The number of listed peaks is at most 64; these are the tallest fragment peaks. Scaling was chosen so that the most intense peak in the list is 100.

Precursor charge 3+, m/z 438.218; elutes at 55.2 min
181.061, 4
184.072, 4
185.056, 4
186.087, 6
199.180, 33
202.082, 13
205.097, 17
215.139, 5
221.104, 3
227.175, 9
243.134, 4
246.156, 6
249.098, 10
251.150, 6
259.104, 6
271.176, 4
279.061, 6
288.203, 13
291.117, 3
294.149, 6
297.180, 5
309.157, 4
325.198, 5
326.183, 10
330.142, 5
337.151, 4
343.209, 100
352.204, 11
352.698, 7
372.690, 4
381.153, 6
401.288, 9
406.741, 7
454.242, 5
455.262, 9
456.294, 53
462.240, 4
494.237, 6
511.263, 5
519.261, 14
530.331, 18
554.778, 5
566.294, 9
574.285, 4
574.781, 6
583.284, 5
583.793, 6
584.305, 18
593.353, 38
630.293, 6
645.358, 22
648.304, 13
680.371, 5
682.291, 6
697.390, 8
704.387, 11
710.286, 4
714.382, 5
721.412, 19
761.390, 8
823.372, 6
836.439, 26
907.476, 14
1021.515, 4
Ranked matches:
#1 FGSNADQHLPAR, almost certain, 99%
Calculated mass: 1311.6320 Da
Explained intensity: 57%
Protein: DNA polymerase III subunit gamma/tau (dnaZX, Q8KCT6)
Position in protein: 470-481
Taxon: Chlorobaculum tepidum
Precursor neutral mass: 1311.632 Da
Order taken from the database: A11-R12
Annotation: {"internal SN-18": 184.07, "internal NA": 186.09, "internal SN": 202.08, "b2": 205.10, "y2": 246.16, "internal HL": 251.15, "internal GSN": 259.10, "y5^2+": 297.18, "y3-18": 325.20, "y3-17": 326.18, "internal GSNA": 330.14, "y3": 343.21, "y6-17^2+": 352.70, "internal DQH": 381.15, "y8^2+": 454.24, "y4": 456.29, "internal DQHL": 494.24, "y9^2+": 511.26, "y10^2+": 554.78, "y11-18^2+": 574.29, "y11-17^2+": 574.78, "y11^2+": 583.28, "y5": 593.35, "y6-17": 704.39, "y6": 721.41, "y7": 836.44, "y8": 907.48, "y9": 1021.52}
Probable co-eluting peptide: ILEGPAM(+15.99)K, charge 2, m/z 437.74; its peaks: b2 227.18, y2 294.15, y4 462.24, y5 519.26, y6 648.30, y7 761.39

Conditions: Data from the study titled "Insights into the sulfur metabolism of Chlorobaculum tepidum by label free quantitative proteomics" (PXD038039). organism=Chlorobaculum tepidum TLS. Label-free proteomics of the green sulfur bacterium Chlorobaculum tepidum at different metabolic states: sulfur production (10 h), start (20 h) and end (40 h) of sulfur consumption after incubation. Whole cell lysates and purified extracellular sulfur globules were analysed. The sample: material: whole cell lysate; time: 40 hours post incubation. Enzymatic digestion was performed using trypsin. Dissociation method: HCD.